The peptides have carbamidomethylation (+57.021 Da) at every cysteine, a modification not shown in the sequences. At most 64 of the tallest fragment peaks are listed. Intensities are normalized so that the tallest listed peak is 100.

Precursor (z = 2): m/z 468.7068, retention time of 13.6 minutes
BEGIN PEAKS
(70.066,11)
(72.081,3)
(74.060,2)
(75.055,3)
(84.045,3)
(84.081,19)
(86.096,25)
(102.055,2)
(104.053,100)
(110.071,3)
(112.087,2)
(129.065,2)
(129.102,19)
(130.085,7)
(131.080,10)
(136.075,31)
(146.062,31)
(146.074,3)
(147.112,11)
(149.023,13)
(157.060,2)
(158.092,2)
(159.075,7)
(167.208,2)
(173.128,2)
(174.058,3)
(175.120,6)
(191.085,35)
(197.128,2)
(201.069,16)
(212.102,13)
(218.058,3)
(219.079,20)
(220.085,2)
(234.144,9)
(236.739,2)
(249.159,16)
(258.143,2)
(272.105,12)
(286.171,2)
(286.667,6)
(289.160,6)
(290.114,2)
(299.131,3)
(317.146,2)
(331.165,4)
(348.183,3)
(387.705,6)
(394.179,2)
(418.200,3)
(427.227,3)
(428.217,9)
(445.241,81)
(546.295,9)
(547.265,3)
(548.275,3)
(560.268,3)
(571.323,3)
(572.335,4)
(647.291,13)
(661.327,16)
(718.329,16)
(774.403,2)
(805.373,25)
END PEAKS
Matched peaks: y1 +K = 147.112, y2 +S = 234.144, y3 +N = 348.183, y4 +P = 445.241, y5 +D = 560.268, y6 +S = 647.291, y7 +A = 718.329, y8 +S = 805.373, b2 +MS = 219.079, b3 +A = 290.114, y1-H2O = 129.102, y1-NH3 = 130.085, y3-NH3 = 331.165, y4-H2O = 427.227, y4-NH3 = 428.217, y8-H2O^2 = 394.179, b2-H2O = 201.069, b3-H2O = 272.105, a2 = 191.085, internal-SA-CO = 131.080, internal-SA = 159.075, internal-PN = 212.102, imm(P) = 70.066, imm(K-NH3) = 84.081, imm(M) = 104.053, b2+i = 220.085
Best hit: MSASDPNSK
P(correct): 99%
Theoretical neutral mass: 935.4018 Da | Explained intensity: 66%

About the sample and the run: Taxon: Saccharomyces cerevisiae. Yeast tryptic digest (200 ng) spiked with six protein digests; reduced, iodoacetamide-alkylated, trypsin digested; 110 min C18 nanoLC gradient on Easy-nLC 1000; Q Exactive DDA top-10 HCD, profile mode. Recorded for this sample: strain: S288c (ATCC 204508); material: tryptic digest of whole cells with spiked-in protein digests; spike-in mixture: sample 1. The proteins were cleaved with trypsin. Fragment spectra were generated by HCD and measured on Q Exactive.